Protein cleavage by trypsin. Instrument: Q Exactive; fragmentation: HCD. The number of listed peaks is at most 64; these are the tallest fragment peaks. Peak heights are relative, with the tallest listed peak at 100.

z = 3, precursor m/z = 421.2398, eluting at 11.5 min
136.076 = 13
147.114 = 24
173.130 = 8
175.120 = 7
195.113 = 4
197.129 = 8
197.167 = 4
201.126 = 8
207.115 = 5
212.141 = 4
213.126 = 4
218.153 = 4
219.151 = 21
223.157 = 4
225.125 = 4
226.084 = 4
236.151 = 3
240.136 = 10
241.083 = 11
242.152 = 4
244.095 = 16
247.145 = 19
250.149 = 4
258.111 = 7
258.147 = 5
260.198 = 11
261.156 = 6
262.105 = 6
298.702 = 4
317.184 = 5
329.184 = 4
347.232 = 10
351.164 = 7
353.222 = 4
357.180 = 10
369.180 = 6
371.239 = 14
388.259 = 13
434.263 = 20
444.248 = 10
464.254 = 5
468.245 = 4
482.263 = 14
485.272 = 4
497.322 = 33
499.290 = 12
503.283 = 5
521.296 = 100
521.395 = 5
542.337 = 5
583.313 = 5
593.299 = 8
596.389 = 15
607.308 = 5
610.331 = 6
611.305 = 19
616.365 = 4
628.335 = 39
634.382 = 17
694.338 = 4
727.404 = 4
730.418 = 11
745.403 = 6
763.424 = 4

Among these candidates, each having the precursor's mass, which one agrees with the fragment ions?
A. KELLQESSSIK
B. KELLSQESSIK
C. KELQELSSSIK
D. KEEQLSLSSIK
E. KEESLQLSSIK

The peptide is KELQELSSSIK (C). The b and y ions that match come to 6 for A, 5 for B, 11 for C, 7 for D and 5 for E.

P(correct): 0.99
Explained peaks:
m/z 147.114: y1
m/z 173.130: LS-CO internal
m/z 201.126: LS internal
m/z 240.136: b2-H2O
m/z 242.152: LQ internal
m/z 244.095: SSS-H2O internal
m/z 250.149: b4++
m/z 258.111: QE internal
m/z 258.147: b2
m/z 260.198: y2
m/z 262.105: SSS internal
m/z 347.232: y3
m/z 353.222: b3-H2O
m/z 434.263: y4
m/z 482.263: b4-NH3
m/z 499.290: b4
m/z 503.283: y5-H2O
m/z 521.296: y5
m/z 611.305: b5-NH3
m/z 616.365: y6-H2O
m/z 628.335: b5
m/z 634.382: y6
m/z 763.424: y7